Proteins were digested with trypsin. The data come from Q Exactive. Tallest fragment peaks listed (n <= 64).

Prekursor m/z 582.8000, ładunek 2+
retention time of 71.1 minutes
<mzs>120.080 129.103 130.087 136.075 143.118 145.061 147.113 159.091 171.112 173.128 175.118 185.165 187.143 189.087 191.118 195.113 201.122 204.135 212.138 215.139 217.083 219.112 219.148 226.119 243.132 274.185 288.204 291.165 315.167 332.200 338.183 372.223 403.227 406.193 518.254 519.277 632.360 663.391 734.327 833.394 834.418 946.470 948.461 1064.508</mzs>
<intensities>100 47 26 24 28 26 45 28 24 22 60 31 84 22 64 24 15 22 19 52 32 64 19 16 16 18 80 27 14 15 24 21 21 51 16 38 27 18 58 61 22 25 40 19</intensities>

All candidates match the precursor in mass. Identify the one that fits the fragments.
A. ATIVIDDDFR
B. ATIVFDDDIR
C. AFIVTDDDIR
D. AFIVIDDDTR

C.

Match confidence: firm
Peak assignments: immonium F = 120.080; y1 = 175.118; a2 = 191.118; b2 = 219.112; y2 = 288.204; b3 = 332.200; y3 = 403.227; y4 = 518.254; y6 = 734.327; y7 = 833.394; y8 = 946.470